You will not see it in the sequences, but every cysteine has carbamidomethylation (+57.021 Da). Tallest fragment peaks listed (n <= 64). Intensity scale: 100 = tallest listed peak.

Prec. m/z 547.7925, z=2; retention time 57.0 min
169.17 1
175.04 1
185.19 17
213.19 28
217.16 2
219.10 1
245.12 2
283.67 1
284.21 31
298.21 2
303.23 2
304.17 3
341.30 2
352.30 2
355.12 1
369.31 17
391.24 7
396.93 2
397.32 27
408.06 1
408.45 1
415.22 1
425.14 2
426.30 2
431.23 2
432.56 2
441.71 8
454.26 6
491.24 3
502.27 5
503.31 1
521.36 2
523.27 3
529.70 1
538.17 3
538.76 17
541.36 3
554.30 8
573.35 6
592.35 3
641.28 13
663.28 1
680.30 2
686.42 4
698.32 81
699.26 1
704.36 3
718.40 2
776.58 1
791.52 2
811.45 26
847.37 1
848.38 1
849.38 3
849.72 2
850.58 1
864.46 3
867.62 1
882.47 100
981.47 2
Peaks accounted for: y2 304.17, y3 391.24, y4 554.30, y5 641.28, y6 698.32, y7 811.45, y8 882.47, y8(2+) 441.71, y9(2+) 491.24, b2 213.19, b3 284.21, b4 397.32, b5 454.26, b6 541.36, b7 704.36, y6-18 680.30, y8-18 864.46, b6-18 523.27, b7-18 686.42, a2 185.19, a4 369.31, precursor-18(2+) 538.76, y6+i 699.26
Match: IVALGSYSER
Confidence in the match: 0.99
PTMs: none
Elemental formula: C48H79N13O16
Theoretical neutral mass: 1093.5768 Da
Intensity explained: 86%
Bond coverage: 8 of 9
Protein match: Protein kinase domain-containing protein (AB1Y20_015708, A0AB34K279)
Protein's organism: Prymnesium parvum
Order taken from the database: E9-R10

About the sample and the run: The origin of the sample is Prymnesium parvum. The sample: strain: 12B1; material: lyophilized cell pellet; extract: tryptic peptides (urea/SDS lysate). The digesting enzyme was trypsin. Instrument: Orbitrap Fusion (fragmentation by CID). Fragments were measured at unit resolution, so match them within 0.5 m/z.